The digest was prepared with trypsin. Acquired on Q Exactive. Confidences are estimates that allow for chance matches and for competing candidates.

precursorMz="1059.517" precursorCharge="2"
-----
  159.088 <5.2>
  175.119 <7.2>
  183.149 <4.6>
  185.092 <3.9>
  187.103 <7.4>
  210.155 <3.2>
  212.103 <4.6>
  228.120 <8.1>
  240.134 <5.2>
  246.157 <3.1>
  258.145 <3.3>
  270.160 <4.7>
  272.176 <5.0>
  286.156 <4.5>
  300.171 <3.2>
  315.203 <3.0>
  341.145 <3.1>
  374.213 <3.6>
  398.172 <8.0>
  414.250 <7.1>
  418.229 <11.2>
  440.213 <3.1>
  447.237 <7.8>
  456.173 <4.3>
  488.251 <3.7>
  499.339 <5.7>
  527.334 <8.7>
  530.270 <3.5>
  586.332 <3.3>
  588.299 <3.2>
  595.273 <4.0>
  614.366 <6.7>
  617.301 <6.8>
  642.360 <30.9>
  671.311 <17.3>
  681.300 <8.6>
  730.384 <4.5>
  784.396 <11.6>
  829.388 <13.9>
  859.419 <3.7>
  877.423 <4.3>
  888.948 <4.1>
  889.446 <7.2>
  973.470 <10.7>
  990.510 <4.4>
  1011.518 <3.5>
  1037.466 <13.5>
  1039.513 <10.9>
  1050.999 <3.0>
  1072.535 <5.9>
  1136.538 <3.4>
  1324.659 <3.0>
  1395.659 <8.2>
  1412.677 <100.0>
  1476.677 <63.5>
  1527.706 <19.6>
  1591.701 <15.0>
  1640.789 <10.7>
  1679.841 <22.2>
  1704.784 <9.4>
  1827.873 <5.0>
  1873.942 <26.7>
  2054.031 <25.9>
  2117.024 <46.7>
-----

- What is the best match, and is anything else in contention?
    KVWLDPNEVNEISM[Oxidation]ANSR, probability 99%

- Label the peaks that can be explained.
  175.119 y1+; 681.300 y6+; 1037.466 y9+; 1136.538 y10+; 1476.677 y13+; 1591.701 y14+; 1704.784 y15+; 414.250 b3+; 527.334 b4+; 642.360 b5+; 1324.659 b11+; 530.270 y5-CH4SO+; 617.301 y6-CH4SO+; 730.384 y7-CH4SO+; 973.470 y9-CH4SO+; 1072.535 y10-CH4SO+; 1412.677 y13-CH4SO+; 1527.706 y14-CH4SO+; 1640.789 y15-CH4SO+; 499.339 a4+; 614.366 a5+; 1050.999 parent-NH3++; 341.145 internal PNE; 440.213 internal LDPN; 456.173 internal DPNE